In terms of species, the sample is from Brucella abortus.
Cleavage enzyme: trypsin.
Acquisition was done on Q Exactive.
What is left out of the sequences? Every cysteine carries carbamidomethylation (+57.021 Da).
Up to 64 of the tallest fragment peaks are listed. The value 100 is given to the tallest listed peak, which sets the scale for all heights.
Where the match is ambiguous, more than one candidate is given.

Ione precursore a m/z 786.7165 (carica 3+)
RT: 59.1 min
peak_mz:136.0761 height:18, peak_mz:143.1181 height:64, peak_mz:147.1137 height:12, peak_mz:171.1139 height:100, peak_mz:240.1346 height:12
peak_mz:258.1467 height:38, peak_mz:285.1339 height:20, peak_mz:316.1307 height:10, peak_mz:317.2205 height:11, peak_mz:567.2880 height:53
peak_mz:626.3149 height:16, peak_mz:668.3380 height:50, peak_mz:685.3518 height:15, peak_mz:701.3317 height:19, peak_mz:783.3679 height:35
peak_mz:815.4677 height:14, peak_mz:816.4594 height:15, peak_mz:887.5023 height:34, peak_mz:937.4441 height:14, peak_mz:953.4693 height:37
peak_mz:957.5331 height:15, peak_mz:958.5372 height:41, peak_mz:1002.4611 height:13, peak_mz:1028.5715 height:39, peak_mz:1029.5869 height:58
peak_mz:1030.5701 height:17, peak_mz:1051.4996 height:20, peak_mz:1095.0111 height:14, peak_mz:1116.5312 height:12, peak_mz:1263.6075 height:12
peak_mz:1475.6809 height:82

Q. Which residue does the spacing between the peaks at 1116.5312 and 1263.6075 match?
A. Delta = 147.0763; match: phenylalanine (F) (residue mass 147.0684).

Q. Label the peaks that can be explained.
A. 147.1137 [y1] | 567.2880 [y5] | 668.3380 [y6] | 783.3679 [y7] | 953.4693 [y9] | 1116.5312 [y10] | 1263.6075 [y11] | 1475.6809 [y13] | 1002.4611 [y17²⁺] | 171.1139 [b2] | 258.1467 [b3] | 240.1346 [b3-H2O] | 143.1181 [a2] | 285.1339 [int(FH)] | 316.1307 [int(SPM)] | 626.3149 [int(PMIFH)] | 136.0761 [imm(Y)]

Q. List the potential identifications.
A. VASPMIFHPDFYGIDTPHADK (prob. 99%)
Probably mixed in: GDLSGIAAAGVLNDGLK/2 at m/z 785.93, with 317.2205 [y3] | 685.3518 [b8] | 815.4677 [y8] | 957.5331 [y10] | 1028.5715 [y11]